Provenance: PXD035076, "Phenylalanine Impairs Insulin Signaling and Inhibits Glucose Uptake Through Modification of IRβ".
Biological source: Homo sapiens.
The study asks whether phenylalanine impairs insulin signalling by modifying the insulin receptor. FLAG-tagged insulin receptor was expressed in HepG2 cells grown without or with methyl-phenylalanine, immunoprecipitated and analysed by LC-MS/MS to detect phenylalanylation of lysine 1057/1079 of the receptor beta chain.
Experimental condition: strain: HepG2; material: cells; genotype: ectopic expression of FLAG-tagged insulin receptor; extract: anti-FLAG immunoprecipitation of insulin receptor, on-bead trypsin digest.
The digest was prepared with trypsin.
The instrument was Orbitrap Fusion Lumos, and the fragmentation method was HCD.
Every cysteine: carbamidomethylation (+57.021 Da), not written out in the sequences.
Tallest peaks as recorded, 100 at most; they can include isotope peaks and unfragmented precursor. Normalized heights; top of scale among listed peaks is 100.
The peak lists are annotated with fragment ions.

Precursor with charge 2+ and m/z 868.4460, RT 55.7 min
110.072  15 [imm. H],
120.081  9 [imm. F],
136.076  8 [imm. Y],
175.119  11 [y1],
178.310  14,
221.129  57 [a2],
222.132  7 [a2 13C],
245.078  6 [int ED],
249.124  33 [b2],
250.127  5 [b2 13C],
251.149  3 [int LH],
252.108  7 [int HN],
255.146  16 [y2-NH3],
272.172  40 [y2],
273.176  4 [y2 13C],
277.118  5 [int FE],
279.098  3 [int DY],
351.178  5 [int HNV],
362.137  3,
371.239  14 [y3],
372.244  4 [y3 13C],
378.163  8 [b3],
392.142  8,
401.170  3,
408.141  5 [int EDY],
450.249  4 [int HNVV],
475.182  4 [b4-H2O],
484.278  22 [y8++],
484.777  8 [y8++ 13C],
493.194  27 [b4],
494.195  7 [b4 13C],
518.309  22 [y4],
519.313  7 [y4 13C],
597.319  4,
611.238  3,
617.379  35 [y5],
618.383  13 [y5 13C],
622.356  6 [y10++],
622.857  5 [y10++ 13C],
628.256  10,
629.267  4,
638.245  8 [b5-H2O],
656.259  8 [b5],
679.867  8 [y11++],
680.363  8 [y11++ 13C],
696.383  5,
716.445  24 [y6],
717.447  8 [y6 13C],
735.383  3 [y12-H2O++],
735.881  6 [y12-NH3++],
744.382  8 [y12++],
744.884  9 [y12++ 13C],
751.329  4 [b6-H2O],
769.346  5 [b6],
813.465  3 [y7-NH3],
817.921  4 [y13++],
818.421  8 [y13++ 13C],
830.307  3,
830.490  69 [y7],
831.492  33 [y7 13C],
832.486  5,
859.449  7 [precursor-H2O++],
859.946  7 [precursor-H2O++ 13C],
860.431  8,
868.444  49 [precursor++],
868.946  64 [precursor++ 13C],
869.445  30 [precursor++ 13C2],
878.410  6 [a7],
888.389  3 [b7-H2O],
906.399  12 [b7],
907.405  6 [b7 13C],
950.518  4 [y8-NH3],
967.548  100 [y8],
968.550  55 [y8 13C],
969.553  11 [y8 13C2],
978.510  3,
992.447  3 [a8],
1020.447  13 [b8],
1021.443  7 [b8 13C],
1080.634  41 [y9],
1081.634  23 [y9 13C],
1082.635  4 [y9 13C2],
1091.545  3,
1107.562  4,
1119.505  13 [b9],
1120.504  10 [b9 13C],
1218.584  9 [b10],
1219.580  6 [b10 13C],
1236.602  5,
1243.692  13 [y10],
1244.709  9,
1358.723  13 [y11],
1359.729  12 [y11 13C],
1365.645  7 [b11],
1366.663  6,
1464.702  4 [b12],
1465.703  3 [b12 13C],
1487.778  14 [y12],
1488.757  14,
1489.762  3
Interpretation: TFEDYLHNVVFVPR (0.99)
Monoisotopic mass: 1734.8730 Da
Precursor error: +2.6 ppm
Explained intensity: 91%
Backbone bonds with an ion: 13 of 13
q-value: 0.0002
Organism: Homo sapiens